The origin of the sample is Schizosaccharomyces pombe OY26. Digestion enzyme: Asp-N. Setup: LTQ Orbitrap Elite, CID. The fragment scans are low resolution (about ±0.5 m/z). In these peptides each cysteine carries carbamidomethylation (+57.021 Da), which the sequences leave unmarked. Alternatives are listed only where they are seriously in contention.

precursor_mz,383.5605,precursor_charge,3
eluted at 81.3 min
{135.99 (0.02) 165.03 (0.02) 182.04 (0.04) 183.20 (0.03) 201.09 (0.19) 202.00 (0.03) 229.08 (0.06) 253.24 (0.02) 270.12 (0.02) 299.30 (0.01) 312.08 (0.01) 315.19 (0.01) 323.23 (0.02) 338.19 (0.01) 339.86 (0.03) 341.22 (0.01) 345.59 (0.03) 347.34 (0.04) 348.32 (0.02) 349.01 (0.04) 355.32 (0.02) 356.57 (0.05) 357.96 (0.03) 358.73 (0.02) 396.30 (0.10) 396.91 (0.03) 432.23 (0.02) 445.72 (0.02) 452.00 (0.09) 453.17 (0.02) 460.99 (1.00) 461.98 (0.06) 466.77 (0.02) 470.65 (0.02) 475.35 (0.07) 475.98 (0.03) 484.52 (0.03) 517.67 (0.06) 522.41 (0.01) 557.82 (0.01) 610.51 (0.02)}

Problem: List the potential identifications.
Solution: DLELRKLVY [almost certain]

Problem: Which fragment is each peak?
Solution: 460.99 y7++ | 201.09 a2+ | 396.30 y6++ | 452.00 y7-H2O++ | 229.08 b2+ | 182.04 y1+ | 484.52 b8++

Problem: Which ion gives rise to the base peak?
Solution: m/z 460.99, ion y7++, the last 7 residues (ELRKLVY), charge 2+.

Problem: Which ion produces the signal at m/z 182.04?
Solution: The ion y1+ gives the peak at m/z 182.04; it corresponds to the last residue (Y), charge 1+.